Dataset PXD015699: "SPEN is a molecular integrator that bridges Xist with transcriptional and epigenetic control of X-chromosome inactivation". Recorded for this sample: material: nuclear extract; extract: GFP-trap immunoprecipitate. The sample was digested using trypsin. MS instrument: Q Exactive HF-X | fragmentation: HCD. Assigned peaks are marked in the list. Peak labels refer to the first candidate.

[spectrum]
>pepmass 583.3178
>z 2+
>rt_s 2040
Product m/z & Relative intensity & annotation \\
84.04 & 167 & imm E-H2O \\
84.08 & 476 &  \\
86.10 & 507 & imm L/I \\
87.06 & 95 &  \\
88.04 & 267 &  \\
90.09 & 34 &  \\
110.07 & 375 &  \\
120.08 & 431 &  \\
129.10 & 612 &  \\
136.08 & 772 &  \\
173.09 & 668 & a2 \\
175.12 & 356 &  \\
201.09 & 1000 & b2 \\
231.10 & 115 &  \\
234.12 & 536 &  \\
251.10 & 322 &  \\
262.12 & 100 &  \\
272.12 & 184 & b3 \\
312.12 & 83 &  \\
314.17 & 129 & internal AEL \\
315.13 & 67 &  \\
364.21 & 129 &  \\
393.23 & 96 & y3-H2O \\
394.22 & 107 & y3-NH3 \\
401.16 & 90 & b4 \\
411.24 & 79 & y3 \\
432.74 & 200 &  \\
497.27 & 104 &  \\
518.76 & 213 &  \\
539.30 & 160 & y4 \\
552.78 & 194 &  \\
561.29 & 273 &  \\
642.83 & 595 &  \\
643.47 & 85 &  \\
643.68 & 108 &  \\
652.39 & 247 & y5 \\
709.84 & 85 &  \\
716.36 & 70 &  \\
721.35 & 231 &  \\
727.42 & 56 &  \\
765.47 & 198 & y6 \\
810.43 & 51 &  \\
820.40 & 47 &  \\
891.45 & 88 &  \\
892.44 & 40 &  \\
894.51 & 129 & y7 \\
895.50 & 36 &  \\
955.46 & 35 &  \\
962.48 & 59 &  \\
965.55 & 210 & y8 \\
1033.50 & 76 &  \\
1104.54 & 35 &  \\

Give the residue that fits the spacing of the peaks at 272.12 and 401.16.
Peak-to-peak difference 129.04; matches glutamate (E), residue mass 129.04.

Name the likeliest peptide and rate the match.
AEAELLQQQK[Label:13C(6)15N(2)] (confidence 99%)

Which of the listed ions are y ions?
y3, y4, y5, y6, y7 and y8.

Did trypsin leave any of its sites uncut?
It has none.